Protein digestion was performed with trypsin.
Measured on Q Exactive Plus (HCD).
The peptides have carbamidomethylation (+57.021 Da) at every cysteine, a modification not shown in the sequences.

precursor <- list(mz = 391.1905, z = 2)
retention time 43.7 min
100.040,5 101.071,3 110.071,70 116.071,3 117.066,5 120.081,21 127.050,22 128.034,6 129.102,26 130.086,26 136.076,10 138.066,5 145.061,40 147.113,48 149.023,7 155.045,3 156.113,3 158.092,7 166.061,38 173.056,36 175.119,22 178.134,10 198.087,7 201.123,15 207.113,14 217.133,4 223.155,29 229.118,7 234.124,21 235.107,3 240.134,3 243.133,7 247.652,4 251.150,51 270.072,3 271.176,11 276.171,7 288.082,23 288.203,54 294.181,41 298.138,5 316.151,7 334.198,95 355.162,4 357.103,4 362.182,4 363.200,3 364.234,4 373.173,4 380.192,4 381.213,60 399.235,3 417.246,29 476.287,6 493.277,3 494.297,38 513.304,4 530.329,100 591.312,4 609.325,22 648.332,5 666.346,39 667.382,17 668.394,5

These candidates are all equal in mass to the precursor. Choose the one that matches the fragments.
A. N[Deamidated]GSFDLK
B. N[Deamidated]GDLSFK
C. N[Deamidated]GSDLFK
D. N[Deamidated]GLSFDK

B - N[Deamidated]GDLSFK. Match counts for b and y ions: 4 for A, 9 for B, 5 for C and 5 for D.

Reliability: almost certain
Assigned peaks: 381.213 [y3+], 147.113 [y1+], 294.181 [y2+], 145.061 [a2+], 666.346 [y6+], 494.297 [y4+], 173.056 [b2+], 129.102 [y1-H2O+], 130.086 [y1-NH3+], 288.082 [b3+], 609.325 [y5+], 120.081 [immonium F], 316.151 [int. DLS], 276.171 [y2-H2O+], 476.287 [y4-H2O+], 298.138 [int. DLS-H2O], 648.332 [y6-H2O+], 373.173 [int. GDLS], 591.312 [y5-H2O+], 247.652 [y4++], 270.072 [b3-H2O+], 363.200 [y3-H2O+], 155.045 [b2-H2O+]